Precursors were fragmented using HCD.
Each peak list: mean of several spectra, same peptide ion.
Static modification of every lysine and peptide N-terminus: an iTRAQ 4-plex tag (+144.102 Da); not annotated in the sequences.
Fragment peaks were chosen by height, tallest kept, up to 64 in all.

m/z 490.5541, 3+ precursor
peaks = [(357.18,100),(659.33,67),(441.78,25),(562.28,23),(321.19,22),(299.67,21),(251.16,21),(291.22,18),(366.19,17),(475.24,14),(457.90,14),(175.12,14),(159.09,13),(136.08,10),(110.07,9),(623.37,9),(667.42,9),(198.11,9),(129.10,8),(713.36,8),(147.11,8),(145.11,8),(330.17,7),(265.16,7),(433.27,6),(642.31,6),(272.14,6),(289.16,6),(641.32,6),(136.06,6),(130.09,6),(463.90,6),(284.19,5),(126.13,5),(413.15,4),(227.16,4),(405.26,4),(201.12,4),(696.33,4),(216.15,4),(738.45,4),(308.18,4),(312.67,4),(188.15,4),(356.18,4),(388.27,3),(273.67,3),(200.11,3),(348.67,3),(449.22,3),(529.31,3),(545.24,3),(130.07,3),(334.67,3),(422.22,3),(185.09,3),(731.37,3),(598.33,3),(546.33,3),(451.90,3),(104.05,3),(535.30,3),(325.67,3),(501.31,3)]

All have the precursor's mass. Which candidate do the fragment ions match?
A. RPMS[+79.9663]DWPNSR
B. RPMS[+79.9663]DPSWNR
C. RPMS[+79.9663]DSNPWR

Answer: B, RPMS[+79.9663]DPSWNR. b and y ions matched in the spectrum: 6 for A, 8 for B and 6 for C.

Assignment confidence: very high
Fragment annotation: y1 at 175.12, y2 at 289.16, y3 at 475.24, y4 at 562.28, y5 at 659.33, y5(2+) at 330.17, b3 at 529.31, b3(2+) at 265.16, y2-NH3 at 272.14, y5-H2O at 641.32, y5-NH3 at 642.31, b4-H3PO4 at 598.33, b4-H3PO4(2+) at 299.67, b5-H3PO4 at 713.36, b5-H3PO4(2+) at 357.18, b7-H3PO4(2+) at 449.22, a3 at 501.31, p-H3PO4(3+) at 457.90, internal PS at 185.09, imm. M at 104.05, imm. W at 159.09, tag ion at 145.11